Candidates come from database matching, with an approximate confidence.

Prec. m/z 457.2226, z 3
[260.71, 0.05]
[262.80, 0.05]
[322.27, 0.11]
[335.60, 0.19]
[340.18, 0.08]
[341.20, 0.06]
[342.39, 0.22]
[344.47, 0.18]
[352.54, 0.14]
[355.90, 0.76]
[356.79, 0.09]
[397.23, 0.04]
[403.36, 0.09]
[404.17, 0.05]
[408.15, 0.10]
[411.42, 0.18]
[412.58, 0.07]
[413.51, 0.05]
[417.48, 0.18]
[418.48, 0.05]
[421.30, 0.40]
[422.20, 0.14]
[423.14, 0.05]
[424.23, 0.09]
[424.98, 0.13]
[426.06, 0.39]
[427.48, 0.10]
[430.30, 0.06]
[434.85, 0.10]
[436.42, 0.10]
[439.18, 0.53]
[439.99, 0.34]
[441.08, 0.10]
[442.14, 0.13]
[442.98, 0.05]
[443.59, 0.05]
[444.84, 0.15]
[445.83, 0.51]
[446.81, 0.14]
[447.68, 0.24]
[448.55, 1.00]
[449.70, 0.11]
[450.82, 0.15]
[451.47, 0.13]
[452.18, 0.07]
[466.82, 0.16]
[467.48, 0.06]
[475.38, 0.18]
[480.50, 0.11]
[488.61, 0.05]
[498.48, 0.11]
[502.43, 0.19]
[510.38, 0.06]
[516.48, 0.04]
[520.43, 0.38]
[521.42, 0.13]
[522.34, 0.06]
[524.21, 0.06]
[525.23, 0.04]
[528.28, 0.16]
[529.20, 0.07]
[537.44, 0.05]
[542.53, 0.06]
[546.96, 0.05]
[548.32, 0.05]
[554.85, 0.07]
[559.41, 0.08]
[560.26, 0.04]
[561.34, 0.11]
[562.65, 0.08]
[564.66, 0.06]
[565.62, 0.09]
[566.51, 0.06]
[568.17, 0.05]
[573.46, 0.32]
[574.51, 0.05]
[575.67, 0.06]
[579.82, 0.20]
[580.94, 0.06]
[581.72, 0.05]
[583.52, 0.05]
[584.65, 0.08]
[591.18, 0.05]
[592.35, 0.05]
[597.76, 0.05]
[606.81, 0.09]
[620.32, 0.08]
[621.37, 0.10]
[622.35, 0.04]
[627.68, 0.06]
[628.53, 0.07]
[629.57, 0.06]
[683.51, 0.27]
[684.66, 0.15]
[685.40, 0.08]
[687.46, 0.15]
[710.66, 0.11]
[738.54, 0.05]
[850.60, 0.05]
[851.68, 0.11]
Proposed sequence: NKDNSQYVVM(+15.99)R (confidence 99%)
Chemical formula: C56H92N18O20S | Monoisotopic mass: 1368.6456 Da | Precursor mass error: +0.3 ppm | Bond coverage: 5 of 10 | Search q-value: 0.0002
Fragment ions:
* 421.30 = y3
* 426.06 = b7 2+
* 520.43 = y4
* 683.51 = y5
* 342.39 = y5 2+
* 502.43 = y4-H2O
* 344.47 = b6 2+
* 475.38 = b8 2+
* 684.66 = y5 isotope
* 687.46 = b6
* 422.20 = y3 isotope
* 521.42 = y4 isotope
* 451.47 = parent-H2O 3+
* 322.27 = y2
* 403.36 = y3-H2O
* 559.41 = b5
* 850.60 = b7

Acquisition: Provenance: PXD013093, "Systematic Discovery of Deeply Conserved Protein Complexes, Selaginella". In terms of species, the sample is from Selaginella moellendorffii. Experimental condition: run type: fraction series; material: green tissue; extract: native protein extract, size exclusion chromatography; fraction: SEC fraction 23. The protease here was trypsin. The mass spectrometer was Orbitrap Fusion Lumos. Fragment masses are of low resolution, good to about 0.5 m/z.